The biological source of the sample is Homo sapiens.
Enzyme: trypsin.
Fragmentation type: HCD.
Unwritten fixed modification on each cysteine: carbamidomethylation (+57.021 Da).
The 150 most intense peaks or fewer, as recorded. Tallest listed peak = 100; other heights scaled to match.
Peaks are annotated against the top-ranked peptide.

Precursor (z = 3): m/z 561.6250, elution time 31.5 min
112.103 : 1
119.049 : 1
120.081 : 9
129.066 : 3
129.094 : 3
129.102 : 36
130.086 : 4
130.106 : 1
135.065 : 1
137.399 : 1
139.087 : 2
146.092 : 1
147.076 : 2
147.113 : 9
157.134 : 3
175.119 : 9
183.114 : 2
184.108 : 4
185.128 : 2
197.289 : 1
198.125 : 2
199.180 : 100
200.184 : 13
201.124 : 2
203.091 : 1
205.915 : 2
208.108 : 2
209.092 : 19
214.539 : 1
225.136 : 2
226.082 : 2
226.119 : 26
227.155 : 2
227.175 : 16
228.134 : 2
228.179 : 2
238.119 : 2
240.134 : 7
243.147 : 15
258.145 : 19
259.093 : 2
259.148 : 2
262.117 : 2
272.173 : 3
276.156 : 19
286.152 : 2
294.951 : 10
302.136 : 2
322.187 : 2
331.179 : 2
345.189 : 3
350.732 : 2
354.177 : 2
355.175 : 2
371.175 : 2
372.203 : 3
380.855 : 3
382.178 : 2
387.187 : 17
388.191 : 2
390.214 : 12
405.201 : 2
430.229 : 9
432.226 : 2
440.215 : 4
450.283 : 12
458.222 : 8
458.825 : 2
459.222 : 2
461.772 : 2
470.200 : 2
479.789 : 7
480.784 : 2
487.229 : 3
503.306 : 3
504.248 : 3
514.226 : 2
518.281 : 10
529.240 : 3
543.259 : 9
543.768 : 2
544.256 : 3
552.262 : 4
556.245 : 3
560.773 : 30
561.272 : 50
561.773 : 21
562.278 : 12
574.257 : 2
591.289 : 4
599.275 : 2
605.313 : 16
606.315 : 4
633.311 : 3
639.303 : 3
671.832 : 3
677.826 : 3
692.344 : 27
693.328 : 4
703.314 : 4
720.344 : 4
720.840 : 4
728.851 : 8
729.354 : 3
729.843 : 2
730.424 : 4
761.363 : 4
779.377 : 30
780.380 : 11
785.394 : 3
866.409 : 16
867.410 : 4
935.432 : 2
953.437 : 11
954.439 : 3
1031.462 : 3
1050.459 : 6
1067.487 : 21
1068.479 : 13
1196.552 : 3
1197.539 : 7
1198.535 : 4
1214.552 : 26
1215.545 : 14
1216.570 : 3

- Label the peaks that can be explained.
  y1 147.113
y2 276.156
y3 405.201
y4 518.281
y5 605.313
y6 692.344
y7 779.377
y8 866.409
y9 953.437
y10 1067.487
y11 1214.552
y12 2+ 671.832
y13 2+ 728.851
y14 2+ 785.394
b2 227.175
b6 730.424
y1-H2O 129.102
y1-NH3 130.086
y2-H2O 258.145
y3-H2O 387.187
y7-H2O 761.363
y9-H2O 935.432
y10-NH3 1050.459
y11-H2O 1196.552
y11-NH3 1197.539
y13-NH3 2+ 720.344
a2 199.180
internal SL-H2O 183.114
internal SL 201.124
internal IN 228.134
internal NK 243.147
internal EE 259.093
internal FN 262.117
internal NKF 390.214
imm(F) 120.081
y1-H2O isotope 130.106
a2 isotope 200.184
b2 isotope 228.179
y2-H2O isotope 259.148
y3-H2O isotope 388.191
y5 isotope 606.315
y13-NH3 2+ isotope 720.840
y13 2+ isotope 729.354
y7 isotope 780.380
y8 isotope 867.410
y9 isotope 954.439
y11-NH3 isotope 1198.535
y11 isotope 1215.545

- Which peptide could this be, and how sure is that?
  LINKFNSSSSSLEEK (99%)

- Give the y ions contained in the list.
  y1, y2, y3, y4, y5, y6, y7, y8, y9, y10, y11, y12, y13 and y14.

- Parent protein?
  Nucleotide exchange factor SIL1 (SIL1, Q9H173), residues 188 to 202.

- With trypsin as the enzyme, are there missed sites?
  The missed-cleavage count is 1, with no cut after K4.

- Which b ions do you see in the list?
  b2 and b6.